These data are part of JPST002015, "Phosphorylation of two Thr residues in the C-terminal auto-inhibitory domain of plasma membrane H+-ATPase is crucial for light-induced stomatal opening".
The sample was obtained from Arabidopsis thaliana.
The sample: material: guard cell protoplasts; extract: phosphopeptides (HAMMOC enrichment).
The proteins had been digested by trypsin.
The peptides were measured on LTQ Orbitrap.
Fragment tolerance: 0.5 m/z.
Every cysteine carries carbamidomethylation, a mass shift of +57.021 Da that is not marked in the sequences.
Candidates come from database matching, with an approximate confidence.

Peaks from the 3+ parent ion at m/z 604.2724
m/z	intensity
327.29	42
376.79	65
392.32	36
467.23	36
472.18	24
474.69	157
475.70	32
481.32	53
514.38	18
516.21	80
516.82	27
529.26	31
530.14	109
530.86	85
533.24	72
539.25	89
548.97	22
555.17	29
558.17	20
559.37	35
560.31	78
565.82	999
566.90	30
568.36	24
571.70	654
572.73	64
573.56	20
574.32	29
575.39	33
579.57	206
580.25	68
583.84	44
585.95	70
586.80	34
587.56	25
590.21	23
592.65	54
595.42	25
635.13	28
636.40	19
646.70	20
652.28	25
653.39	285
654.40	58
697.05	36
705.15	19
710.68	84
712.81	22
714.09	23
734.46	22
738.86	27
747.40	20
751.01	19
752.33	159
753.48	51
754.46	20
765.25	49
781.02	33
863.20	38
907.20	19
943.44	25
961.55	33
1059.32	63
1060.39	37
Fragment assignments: y4 392.32 | y5 +F 539.25 | y6 +N 653.39 | y7 +V 752.33 | y9^2 +PV 474.69 | b6 529.26 | b8 +S(+79.97)S(+79.97) 863.20 | b10 +PV 1059.32 | b10^2 530.14 | b11^2 +V 579.57 | b13^2 +NF 710.68 | b8-H3PO4 765.25 | prec-H3PO4^3 571.70 | y6 iso1 654.40 | y7 iso1 753.48
First choice: LSALSGS(+79.97)S(+79.97)PVVNFGTSK
How sure: 80%
Alternative assignments: LSALS(+79.97)GSS(+79.97)PVVNFGTSK (10%)
Positional isomers that this scan does not fully resolve.